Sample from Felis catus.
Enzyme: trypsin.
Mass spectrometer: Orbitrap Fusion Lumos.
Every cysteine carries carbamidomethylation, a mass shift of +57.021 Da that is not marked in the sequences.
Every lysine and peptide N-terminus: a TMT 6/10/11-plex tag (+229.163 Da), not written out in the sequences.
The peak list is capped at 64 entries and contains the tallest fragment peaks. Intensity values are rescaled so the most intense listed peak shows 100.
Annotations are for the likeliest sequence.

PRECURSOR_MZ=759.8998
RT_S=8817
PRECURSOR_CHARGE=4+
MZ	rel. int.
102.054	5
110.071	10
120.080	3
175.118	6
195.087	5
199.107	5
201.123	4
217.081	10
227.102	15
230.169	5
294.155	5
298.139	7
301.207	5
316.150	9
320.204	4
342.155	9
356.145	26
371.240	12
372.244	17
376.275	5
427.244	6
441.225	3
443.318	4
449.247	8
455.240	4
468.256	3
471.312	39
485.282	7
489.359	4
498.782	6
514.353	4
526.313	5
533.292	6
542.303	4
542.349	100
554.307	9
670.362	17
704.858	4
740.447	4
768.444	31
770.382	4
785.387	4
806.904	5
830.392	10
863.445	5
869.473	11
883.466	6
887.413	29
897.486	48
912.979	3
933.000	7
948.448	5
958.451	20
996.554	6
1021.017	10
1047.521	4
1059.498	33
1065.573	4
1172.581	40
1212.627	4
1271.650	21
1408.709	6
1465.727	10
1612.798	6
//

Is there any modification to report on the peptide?
The answer is no.

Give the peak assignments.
[(102.054, "immonium E"), (110.071, "immonium H"), (120.080, "immonium F"), (175.118, "y_1"), (195.087, "int(GH)"), (199.107, "int(PE-CO)"), (217.081, "int(SE)"), (227.102, "int(PE)"), (230.169, "cleaved tag"), (294.155, "int(GHV)"), (298.139, "int(APE)"), (301.207, "b_1"), (316.150, "int(EVS)"), (342.155, "int(FGH)"), (356.145, "int(PEE)"), (371.240, "y_3"), (372.244, "b_2"), (441.225, "int(FGHV)"), (443.318, "a_3"), (455.240, "int(IFGH)"), (468.256, "y_4-NH3"), (471.312, "b_3"), (485.282, "y_4"), (514.353, "a_4"), (542.349, "b_4"), (670.362, "y_6"), (704.858, "y_13 2+"), (740.447, "a_6"), (768.444, "b_6"), (806.904, "y_15 2+"), (830.392, "y_7"), (863.445, "y_16 2+"), (883.466, "b_15 2+"), (887.413, "y_8"), (897.486, "b_7"), (912.979, "y_17 2+"), (933.000, "b_16 2+"), (958.451, "y_9"), (996.554, "b_8"), (1021.017, "y_19 2+"), (1059.498, "y_10"), (1065.573, "b_9-H2O"), (1172.581, "y_11"), (1212.627, "b_10"), (1271.650, "y_12"), (1408.709, "y_13"), (1465.727, "y_14"), (1612.798, "y_15")]

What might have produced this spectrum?
AAVAPEEVSEVIFGHVLTAGCGQNPVR
Confidence in the match: 99%

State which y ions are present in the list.
y1, y3, y4, y6, y7, y8, y9, y10, y11, y12, y13, y14, y15, y16, y17 and y19.